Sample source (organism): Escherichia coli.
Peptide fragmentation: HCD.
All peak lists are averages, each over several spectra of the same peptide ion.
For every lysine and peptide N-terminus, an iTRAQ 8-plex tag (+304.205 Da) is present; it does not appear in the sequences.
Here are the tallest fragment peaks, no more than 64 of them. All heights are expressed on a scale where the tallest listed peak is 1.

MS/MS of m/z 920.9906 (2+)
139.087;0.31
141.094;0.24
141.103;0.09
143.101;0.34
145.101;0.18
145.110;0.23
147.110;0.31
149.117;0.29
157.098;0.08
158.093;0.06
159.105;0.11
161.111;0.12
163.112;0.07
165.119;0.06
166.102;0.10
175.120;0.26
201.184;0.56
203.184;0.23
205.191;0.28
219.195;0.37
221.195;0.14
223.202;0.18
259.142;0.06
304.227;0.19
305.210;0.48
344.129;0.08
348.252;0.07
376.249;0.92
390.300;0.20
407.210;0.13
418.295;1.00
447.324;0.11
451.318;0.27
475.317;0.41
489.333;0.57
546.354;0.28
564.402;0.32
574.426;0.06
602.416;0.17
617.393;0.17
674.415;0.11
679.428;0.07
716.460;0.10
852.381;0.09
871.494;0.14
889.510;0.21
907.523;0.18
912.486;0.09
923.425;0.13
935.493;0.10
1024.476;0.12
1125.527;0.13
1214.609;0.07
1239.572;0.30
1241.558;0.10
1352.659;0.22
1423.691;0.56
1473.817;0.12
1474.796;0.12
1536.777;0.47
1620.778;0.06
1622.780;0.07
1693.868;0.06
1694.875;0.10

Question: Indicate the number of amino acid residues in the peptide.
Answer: Residue count: 15.

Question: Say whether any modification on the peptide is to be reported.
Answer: No, nothing to report.

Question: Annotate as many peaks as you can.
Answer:
- 418.295: b1
- 489.333: b2
- 1423.691: y14
- 305.210: whole tag
- 1239.572: y12
- 175.120: y1
- 1352.659: y13
- 390.300: a1
- 602.416: b3
- 407.210: y3
- 923.425: y9
- 1125.527: y11
- 1024.476: y10
- 716.460: b4
- 852.381: y8
- 912.486: p-17^2
- 259.142: y2-17
- 158.093: y1-17
- 574.426: a3

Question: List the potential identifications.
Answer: IAINTTAGTASEMTR
Estimated confidence: firm, 99%

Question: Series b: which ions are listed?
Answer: b1, b2, b3 and b4.